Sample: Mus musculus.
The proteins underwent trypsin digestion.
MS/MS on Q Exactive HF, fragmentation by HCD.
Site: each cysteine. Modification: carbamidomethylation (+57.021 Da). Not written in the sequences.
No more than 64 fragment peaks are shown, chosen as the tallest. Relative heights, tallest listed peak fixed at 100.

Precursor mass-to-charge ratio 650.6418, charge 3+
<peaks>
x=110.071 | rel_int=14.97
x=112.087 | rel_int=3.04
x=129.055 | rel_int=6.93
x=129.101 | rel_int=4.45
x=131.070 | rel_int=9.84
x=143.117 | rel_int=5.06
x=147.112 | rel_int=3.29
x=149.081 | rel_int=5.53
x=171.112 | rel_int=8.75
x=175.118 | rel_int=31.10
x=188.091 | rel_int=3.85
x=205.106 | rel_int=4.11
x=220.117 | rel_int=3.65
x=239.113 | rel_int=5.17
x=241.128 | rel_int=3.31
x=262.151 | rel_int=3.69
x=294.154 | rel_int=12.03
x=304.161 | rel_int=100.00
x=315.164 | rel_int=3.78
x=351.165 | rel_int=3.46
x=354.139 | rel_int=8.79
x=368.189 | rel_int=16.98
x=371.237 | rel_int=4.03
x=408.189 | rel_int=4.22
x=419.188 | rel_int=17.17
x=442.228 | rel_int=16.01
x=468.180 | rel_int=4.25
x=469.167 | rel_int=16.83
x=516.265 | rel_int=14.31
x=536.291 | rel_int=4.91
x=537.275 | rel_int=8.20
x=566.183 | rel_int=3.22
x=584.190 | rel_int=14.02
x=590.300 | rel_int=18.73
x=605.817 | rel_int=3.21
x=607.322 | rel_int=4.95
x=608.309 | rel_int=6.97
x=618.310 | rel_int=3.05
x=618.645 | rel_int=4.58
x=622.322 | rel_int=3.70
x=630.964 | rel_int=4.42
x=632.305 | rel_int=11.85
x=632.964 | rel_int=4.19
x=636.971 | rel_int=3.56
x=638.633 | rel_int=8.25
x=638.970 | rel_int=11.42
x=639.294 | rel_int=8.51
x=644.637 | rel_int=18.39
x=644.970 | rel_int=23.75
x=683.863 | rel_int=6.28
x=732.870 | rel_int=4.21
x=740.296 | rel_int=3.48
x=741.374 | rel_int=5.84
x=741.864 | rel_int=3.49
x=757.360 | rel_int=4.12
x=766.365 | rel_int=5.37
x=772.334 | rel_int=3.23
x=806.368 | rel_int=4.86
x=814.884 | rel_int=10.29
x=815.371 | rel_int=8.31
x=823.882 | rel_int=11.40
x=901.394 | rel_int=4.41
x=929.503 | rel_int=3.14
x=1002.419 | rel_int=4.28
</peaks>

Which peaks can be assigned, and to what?
175.118: y1
304.161: y2
419.188: y3
605.817: y10(2+)
683.863: y11(2+)
741.374: y12(2+)
239.113: b2
354.139: b3
469.167: b4
584.190: b5
740.296: b6
766.365: b13(2+)
823.882: b14(2+)
732.870: y12-NH3(2+)
566.183: b5-H2O
757.360: b13-H2O(2+)
814.884: b14-H2O(2+)
815.371: b14-NH3(2+)
644.637: precursor-H2O(3+)
644.970: precursor-NH3(3+)
143.117: int(GL-CO)
171.112: int(GL)
110.071: H immonium
112.087: R-NH3 immonium

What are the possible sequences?
HTDDDRPPRRGLDDER (firm)

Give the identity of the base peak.
Peak m/z 304.161 -> y2: the last 2 residues (ER), charge 1+.

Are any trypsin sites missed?
No cut occurred after R9 and R10, so the count is 2.

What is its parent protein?
Eukaryotic translation initiation factor 3 subunit A (Eif3a, P23116), residues 1011 to 1026.